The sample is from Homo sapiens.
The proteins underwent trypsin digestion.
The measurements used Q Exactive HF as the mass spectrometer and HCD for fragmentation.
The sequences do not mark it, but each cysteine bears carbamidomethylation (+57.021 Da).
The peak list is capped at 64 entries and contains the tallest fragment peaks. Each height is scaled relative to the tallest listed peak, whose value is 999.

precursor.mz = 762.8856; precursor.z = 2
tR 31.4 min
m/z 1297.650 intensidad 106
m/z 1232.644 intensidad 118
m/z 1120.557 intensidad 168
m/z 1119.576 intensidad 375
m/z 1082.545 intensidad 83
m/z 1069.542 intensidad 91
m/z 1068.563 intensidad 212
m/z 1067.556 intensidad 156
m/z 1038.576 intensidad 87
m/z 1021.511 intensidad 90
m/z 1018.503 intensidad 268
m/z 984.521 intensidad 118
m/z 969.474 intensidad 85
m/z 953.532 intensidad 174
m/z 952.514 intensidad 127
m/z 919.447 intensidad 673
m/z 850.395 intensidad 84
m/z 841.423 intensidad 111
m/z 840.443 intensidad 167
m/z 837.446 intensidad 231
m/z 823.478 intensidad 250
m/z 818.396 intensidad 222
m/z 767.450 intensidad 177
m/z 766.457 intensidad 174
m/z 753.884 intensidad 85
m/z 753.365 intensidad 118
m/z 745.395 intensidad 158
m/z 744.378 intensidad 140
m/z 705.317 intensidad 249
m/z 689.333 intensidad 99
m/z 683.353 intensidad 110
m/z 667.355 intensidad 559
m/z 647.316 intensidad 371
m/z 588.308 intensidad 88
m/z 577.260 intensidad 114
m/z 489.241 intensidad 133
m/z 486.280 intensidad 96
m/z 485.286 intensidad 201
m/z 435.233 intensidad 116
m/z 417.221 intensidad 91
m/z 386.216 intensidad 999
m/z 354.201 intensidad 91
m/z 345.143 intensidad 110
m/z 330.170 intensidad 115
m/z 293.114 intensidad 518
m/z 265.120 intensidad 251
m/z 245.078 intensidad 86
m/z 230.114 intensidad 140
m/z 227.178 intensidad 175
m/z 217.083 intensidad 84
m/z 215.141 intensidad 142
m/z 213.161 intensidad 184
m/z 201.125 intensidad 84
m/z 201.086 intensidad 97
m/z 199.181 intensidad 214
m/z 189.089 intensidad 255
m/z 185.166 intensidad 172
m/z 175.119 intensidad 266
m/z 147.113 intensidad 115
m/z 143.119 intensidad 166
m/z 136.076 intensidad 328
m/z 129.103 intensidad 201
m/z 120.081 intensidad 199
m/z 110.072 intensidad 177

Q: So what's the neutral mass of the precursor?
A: Subtract 1.00728 from the m/z and multiply the result by 2: 1523.757 Da.

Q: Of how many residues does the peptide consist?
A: A total of 13 residues.

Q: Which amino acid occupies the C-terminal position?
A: R (arginine).

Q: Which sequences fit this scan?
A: YEITVTLQCAGNR 99%

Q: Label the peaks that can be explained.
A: 136.076 is immonium Y, 175.119 is y1, 265.120 is a2, 293.114 is b2, 417.221 is y4, 489.241 is b4-H2O, 577.260 is y5, 588.308 is b5-H2O, 705.317 is y6, 753.884 is precursor-H2O^2, 818.396 is y7, 919.447 is y8, 1018.503 is y9, 1119.576 is y10, 1232.644 is y11
Further peaks fit a co-eluting peptide: LLTQDEGPALVPGGR (2+), giving 227.178 is b2, 386.216 is y4, 485.286 is y5, 766.457 is y8, 823.478 is y9, 1067.556 is y11